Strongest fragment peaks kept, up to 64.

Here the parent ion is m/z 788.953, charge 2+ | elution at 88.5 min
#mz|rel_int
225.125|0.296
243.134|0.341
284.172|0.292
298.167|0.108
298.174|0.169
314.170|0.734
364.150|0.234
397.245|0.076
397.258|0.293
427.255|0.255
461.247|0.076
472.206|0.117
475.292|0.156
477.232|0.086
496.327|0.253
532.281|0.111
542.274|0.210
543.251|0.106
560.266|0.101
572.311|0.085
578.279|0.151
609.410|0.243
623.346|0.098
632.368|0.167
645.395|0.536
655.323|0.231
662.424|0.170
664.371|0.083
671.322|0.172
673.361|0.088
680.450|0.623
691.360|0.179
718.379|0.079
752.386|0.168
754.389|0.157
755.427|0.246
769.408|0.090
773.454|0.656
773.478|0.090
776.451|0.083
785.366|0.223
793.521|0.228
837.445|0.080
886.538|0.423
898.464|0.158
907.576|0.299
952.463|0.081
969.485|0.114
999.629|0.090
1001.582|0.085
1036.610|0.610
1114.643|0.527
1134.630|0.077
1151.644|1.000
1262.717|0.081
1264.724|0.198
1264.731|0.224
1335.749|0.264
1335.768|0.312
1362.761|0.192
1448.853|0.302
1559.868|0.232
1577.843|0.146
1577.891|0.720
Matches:
1) LTTFDLLQGLNTIK (99%)
Formula: C72H121N17O22; Share of listed intensity explained: 25%; Observed mass: 1575.891 Da; Order not shown by the fragments: L1-T2, T3-F4, G9-L10, N11-K14
Interpreted peaks:
298.174: b3-H2O
364.150: TFD internal
475.292: y4
477.232: TFDL internal
560.266: b5-H2O
578.279: b5
645.395: y6
673.361: b6-H2O
691.360: b6
755.427: y7-H2O
773.454: y7
886.538: y8
999.629: y9
1114.643: y10
1362.761: y12

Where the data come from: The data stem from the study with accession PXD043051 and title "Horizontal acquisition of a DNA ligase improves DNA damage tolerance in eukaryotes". Source organism: Adineta vaga. The sample: material: whole animal soluble protein extract. Proteins were digested with trypsin. Spectra from timsTOF Pro.